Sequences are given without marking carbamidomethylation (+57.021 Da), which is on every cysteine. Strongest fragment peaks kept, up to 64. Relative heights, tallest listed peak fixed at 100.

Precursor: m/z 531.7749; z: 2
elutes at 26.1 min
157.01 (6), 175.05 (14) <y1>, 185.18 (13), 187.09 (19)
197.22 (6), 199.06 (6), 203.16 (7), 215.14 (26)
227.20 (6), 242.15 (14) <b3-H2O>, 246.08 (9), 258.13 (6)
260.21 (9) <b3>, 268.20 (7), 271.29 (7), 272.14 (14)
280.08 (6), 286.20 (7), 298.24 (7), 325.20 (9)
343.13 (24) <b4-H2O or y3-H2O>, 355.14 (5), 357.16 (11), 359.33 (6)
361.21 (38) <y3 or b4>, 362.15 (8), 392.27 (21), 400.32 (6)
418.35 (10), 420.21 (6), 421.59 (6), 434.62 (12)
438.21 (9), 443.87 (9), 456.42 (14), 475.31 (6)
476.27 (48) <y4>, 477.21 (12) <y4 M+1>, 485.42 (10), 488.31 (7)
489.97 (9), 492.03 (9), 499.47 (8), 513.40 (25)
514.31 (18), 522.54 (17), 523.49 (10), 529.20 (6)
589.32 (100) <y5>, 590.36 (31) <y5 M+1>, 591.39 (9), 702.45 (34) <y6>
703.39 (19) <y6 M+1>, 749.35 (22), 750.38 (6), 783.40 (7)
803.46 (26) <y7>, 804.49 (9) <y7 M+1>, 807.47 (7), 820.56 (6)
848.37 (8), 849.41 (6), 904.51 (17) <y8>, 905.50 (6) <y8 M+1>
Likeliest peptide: GTTTIIN(+0.98)GER (0.90)
Modified residues: deamidation on N7; Monoisotopic mass: 1061.5353 Da; Intensity explained: 46%; Neutral mass: 1061.535 Da; Stretches of unproven order: G1-T2, N7-E9

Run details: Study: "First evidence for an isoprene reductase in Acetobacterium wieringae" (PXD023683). The sample: organism: enrichment culture (Acetobacterium wieringae and Comamonas sp.); material: cells; medium: H2/bicarbonate minimal medium; treatment: isoprene; time: 10 days. Cleaved with trypsin. MS/MS on Orbitrap Fusion Lumos, fragmentation by HCD. Fragment m/z values are accurate only to about 0.5.